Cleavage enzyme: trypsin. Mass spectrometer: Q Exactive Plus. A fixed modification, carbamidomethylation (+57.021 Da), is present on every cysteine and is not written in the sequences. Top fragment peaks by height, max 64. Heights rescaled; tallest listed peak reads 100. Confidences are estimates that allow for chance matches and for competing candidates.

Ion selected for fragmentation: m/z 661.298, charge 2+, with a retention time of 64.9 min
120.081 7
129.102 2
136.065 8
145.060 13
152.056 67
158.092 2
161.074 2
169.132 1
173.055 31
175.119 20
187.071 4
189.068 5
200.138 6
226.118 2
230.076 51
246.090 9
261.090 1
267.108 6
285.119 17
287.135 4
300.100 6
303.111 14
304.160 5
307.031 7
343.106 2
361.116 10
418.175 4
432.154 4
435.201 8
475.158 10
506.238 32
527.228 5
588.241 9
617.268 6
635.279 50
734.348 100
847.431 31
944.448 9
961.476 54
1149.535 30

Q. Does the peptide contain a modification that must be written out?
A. Yes. To report: carbamylation on the N-terminus.

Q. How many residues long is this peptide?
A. 11 amino acid residues.

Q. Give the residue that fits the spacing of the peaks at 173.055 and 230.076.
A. A residue mass of 57.021, that of glycine (G), matches the observed gap of 57.021.

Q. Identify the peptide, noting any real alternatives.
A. [Carbamyl]-EGMNIVEAMER
How sure: highly likely, 90%
Not ruled out: none close

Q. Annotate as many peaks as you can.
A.
| m/z | ion |
|---|---|
| 145.06 | a1 |
| 158.09 | y1-NH3 |
| 161.07 | GM-CO internal |
| 173.06 | b1 |
| 175.12 | y1 |
| 189.07 | GM internal |
| 230.08 | b2 |
| 246.09 | MN internal |
| 261.09 | ME internal |
| 287.14 | y2-NH3 |
| 303.11 | GMN internal |
| 304.16 | y2 |
| 343.11 | b3-H2O |
| 361.12 | b3 |
| 418.18 | y3-NH3 |
| 435.20 | y3 |
| 475.16 | b4 |
| 506.24 | y4 |
| 588.24 | b5 |
| 617.27 | y5-H2O |
| 635.28 | y5 |
| 734.35 | y6 |
| 847.43 | y7 |
| 944.45 | y8-NH3 |
| 961.48 | y8 |
| 1149.54 | y10 |

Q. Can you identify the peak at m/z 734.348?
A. The annotation at m/z 734.348 is y6, which stands for the last 6 residues (VEAMER), charge 1+.